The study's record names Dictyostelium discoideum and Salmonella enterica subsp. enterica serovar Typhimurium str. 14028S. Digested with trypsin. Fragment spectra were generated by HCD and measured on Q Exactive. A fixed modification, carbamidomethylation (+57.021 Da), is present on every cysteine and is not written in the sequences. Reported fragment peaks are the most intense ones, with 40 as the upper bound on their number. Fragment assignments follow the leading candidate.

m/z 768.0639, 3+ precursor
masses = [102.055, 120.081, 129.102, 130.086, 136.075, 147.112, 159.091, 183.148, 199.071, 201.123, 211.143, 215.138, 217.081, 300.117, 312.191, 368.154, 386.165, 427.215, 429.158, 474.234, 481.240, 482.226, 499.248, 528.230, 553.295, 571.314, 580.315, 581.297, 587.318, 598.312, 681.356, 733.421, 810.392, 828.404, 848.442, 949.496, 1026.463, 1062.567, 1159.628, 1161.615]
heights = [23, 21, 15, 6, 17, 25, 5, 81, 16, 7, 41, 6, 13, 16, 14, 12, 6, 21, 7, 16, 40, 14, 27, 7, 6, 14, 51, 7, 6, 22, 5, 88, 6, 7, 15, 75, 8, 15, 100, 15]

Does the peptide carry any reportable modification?
No modification to report.

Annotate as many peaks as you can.
147.11 y1, 733.42 y6, 848.44 y7, 949.50 y8, 1062.57 y9, 1159.63 y10, 580.32 y10++, 386.17 b4, 499.25 b5, 598.31 b6, 828.40 b8, 129.10 y1-H2O, 130.09 y1-NH3, 571.31 y10-H2O++, 368.15 b4-H2O, 481.24 b5-H2O, 482.23 b5-NH3, 581.30 b6-NH3, 681.36 b7-H2O, 810.39 b8-H2O, 1026.46 b10-H2O, 102.06 a1, 183.15 int(PI-CO), 199.07 int(ES-H2O), 201.12 int(VT), 211.14 int(PI), 215.14 int(IT), 217.08 int(ES), 312.19 int(PIT), 427.22 int(PITD), 474.23 int(PTQF), 587.32 int(PTQFI), 120.08 F immonium

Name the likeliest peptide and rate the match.
* EAANIVTESEVPITDPTQFIK [firm]